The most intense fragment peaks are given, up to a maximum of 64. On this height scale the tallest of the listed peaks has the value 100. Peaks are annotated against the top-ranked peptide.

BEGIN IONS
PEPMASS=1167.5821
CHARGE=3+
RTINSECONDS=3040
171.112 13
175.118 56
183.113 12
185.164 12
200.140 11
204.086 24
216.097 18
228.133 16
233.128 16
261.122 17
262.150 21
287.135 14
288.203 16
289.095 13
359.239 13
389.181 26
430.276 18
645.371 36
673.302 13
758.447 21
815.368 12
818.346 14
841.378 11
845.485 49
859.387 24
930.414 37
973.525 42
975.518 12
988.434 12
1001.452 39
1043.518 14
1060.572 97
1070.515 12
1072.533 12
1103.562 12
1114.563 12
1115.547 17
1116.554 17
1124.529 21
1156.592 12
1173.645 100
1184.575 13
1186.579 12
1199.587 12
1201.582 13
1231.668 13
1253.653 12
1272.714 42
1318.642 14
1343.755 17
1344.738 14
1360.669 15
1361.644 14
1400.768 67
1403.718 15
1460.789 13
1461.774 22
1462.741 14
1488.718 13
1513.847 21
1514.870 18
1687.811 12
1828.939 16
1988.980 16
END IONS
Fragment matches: 175.12 is y1, 288.20 is y2, 359.24 is y3, 430.28 is y4, 645.37 is y6, 758.45 is y7, 845.49 is y8, 973.53 is y9, 1060.57 is y10, 1173.65 is y11, 1272.71 is y12, 1343.76 is y13, 1400.77 is y14, 1513.85 is y15, 1072.53 is y30+++, 673.30 is b6, 859.39 is b7, 930.41 is b8, 1001.45 is b9, 1114.56 is b10, 1201.58 is b11, 841.38 is b7-H2O, 171.11 is int LG, 216.10 is int SQ, 228.13 is int GAV, 287.14 is int SQA, 289.10 is int C[Carbamidomethyl]Q
Leading candidate: ALTEEEWAALSQALC[Carbamidomethyl]QGELGAVLSQSLSQAALR (high)
Monoisotopic mass: 3499.7617 Da
Precursor error: -10.6 ppm
Share of listed intensity explained: 60%
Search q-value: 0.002

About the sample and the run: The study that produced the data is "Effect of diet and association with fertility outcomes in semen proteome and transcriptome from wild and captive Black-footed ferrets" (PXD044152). Sample: Mustela nigripes. Experimental condition: material: semen (pooled by diet group); method: C18 nanoLC 60 min, Orbitrap Exploris 480, data-dependent acquisition. Protease for the digest: trypsin.